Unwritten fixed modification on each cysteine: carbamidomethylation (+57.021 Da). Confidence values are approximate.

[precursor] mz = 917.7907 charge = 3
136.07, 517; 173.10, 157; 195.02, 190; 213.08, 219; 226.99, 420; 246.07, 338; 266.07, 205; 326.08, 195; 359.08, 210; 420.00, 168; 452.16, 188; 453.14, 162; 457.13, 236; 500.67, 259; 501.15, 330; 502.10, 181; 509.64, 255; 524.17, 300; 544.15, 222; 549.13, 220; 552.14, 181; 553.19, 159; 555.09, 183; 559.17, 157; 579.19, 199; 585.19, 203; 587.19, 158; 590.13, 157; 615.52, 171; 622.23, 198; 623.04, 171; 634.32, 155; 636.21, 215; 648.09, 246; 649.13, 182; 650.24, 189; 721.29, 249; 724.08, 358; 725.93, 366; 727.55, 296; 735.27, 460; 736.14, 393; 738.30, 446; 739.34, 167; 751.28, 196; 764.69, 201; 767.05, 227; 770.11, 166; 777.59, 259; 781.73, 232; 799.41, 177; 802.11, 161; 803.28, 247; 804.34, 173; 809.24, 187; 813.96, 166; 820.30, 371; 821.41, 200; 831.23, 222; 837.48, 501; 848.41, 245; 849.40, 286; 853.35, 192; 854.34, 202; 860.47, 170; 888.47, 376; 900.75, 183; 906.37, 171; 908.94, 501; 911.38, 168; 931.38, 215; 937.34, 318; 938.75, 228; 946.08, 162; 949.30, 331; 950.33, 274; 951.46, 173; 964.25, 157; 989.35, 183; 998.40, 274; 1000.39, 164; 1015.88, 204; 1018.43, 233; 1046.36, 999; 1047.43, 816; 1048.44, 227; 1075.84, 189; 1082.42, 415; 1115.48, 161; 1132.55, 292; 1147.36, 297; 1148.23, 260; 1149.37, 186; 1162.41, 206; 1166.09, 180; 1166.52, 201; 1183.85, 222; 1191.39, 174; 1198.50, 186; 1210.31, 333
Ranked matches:
- ALHQEGVLTSIETYYPEVATECLK (prob. 0.99)
Modified residues: only the fixed ones
Chemical formula: C122H191N29O41S
Calculated monoisotopic mass: 2750.3473 Da
Share of listed intensity explained: 26%
Bond coverage: 11 of 23
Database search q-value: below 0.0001
Precursor neutral mass: 2750.350 Da
Order not fixed by the main ion series: A1-E5, T9-Y15, C22-K24
Fragment ions: 136.07 is immonium Y | 420.00 is y3 | 549.13 is y4 | 579.19 is b5 | 636.21 is b6 | 650.24 is y5 | 721.29 is y6 | 735.27 is b7 | 803.28 is y7-NH3 | 820.30 is y7 | 821.41 is y7 iso1 | 848.41 is b8 | 853.35 is b15^2 | 931.38 is b9-H2O or y8-H2O | 949.30 is y8 | 1015.88 is b18^2 | 1018.43 is b10-H2O | 1046.36 is y9 | 1047.43 is y9 iso1 | 1166.52 is b21^2 | 1191.39 is y10-H2O

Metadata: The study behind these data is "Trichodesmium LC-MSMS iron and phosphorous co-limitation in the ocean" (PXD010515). Organism: Trichodesmium erythraeum IMS101. Sample details: strain: IMS101. Protease used: trypsin. The instrument used was Orbitrap Fusion. MS2 resolution: low (0.5 m/z tolerance).